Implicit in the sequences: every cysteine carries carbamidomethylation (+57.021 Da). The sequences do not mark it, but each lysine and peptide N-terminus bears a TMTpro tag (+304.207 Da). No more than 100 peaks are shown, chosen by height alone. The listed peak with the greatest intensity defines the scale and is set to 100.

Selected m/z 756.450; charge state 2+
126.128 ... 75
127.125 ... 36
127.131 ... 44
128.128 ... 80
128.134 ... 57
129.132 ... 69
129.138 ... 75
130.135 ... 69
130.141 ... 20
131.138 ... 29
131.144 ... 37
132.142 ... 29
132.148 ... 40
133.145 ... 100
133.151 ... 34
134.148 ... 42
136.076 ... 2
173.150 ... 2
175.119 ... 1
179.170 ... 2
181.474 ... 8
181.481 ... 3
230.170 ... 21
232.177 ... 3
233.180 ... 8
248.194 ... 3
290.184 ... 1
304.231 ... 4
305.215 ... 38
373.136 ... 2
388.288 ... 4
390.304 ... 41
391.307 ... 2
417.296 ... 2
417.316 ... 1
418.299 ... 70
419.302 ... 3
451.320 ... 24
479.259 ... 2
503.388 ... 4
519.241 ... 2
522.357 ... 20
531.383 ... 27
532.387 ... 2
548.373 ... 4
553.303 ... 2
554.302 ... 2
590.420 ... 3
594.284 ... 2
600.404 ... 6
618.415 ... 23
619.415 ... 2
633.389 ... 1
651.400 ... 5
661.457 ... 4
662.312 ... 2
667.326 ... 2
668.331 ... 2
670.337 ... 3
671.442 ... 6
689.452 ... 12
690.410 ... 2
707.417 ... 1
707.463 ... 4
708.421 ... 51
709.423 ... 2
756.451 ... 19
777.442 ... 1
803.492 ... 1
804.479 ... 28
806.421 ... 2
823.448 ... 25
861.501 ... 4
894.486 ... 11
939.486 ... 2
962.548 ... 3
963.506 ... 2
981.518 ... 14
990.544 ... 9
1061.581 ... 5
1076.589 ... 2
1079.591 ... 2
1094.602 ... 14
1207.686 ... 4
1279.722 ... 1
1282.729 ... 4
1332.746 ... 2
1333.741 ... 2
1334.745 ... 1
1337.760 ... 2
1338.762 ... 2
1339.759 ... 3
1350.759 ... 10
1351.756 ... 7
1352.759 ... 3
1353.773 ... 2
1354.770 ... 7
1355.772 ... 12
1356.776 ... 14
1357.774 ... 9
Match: ILSAN[Deamidated]GEAK, 99%
Molecular formula: C54[13C]14H116N12[15N]4O21
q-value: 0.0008
Residues the ladder does not order: none
Fragment assignments: 126.13 is reporter | 127.13 is reporter | 127.13 is reporter | 128.13 is reporter | 128.13 is reporter | 129.13 is reporter | 129.14 is reporter | 130.14 is reporter | 130.14 is reporter | 131.14 is reporter | 131.14 is reporter | 132.14 is reporter | 132.15 is reporter | 133.15 is reporter | 133.15 is reporter | 134.15 is reporter | 305.22 is cleaved tag | 373.14 is AN[Deamidated]GE internal | 390.30 is a1 | 391.31 is a1 M+1 | 418.30 is b1 | 419.30 is b1 M+1 | 451.32 is y1 | 503.39 is a2 | 522.36 is y2 | 531.38 is b2 | 532.39 is b2 M+1 | 590.42 is a3 | 600.40 is b3-H2O | 618.42 is b3 | 619.42 is b3 M+1 | 633.39 is y3-H2O | 651.40 is y3 | 661.46 is a4 | 671.44 is b4-H2O | 689.45 is b4 | 690.41 is y4-H2O | 708.42 is y4 | 709.42 is y4 M+1 | 756.45 is precursor++ | 804.48 is b5 | 806.42 is y5-NH3 | 823.45 is y5 | 861.50 is b6 | 894.49 is y6 | 962.55 is a7 | 963.51 is y7-H2O | 981.52 is y7 | 990.54 is b7 | 1061.58 is b8 | 1076.59 is y8-H2O | 1094.60 is y8

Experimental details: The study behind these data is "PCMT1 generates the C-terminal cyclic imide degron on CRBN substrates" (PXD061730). The study covers Homo sapiens and Mus musculus. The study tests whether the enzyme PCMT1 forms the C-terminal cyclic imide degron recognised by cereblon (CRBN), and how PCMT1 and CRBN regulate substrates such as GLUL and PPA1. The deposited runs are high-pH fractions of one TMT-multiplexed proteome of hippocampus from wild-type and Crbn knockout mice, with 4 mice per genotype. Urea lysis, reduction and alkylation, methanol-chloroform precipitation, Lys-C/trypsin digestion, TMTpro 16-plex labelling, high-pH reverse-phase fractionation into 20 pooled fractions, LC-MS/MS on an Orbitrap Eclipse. Sample details: run type: fraction series; material: hippocampus; tmt channels: wild type and Crbn knockout mice (4 each); fraction: 14. The digesting enzyme was trypsin. Recorded with HCD fragmentation (instrument: Orbitrap Eclipse).